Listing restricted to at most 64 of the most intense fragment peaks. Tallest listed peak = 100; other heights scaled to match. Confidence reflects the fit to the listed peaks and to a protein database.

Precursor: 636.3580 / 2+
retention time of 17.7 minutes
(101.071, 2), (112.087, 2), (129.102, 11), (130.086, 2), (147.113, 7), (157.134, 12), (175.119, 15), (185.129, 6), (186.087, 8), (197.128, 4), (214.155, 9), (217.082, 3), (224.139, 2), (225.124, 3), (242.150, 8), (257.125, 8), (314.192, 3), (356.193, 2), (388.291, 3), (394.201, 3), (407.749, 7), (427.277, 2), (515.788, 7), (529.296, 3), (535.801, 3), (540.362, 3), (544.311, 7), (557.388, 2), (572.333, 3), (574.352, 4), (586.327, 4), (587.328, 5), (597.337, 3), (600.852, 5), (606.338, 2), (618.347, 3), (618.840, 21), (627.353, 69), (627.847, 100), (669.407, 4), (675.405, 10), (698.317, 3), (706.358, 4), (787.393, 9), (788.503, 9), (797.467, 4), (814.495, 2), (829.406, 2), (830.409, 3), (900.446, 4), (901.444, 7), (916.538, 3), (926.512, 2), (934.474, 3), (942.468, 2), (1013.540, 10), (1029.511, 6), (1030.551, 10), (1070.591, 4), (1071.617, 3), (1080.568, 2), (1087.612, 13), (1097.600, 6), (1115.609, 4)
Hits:
#1 QLSEQEIIRR	0.99
Molecular formula: C53H94N18O18
Calculated monoisotopic mass: 1270.6993 Da
Precursor error: +1.6 ppm
Matched intensity: 57%
Species: Cellulophaga lytica
Measured neutral mass: 1270.701 Da
Order not fixed by the main ion series: S3-E4, Q5-E6, I7-R9
Annotated peaks: 627.847 prec-NH3(2+), 627.353 prec-H2O(2+), 175.119 y(1), 1013.540 y(8)-NH3, 1030.551 y(8), 214.155 a(2), 242.150 b(2), 407.749 y(6)(2+), 515.788 y(8)(2+), 1097.600 b(9), 797.467 y(6)-NH3, 669.407 y(5)-NH3, 572.333 y(9)(2+), 217.082 int(SE), 540.362 y(4)-NH3, 314.192 y(2)-NH3, 225.124 b(2)-NH3, 101.071 a(1), 427.277 y(3)-NH3, 1080.568 b(9)-NH3, 814.495 y(6), 112.087 imm(R-NH3), 926.512 y(7)-NH3, 557.388 y(4), 224.139 b(2)-H2O
Likely also present: ALGNQLTADKIK (2+, m/z 636.37): 147.113 y(1), 185.129 b(2), 356.193 b(4), 388.291 y(3), 597.337 b(6), 675.405 y(6), 1087.612 y(10)

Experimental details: Species in the dataset: Cellulophaga lytica and Pseudosulfitobacter pseudonitzschiae. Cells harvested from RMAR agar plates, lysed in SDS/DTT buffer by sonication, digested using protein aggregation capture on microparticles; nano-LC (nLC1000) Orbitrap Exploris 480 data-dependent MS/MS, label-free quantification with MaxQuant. Conditions of this sample: material: cells from agar colonies; medium: RMAR agar (1.2% agar). Proteolysis: trypsin. Setup: Orbitrap Exploris 480, HCD.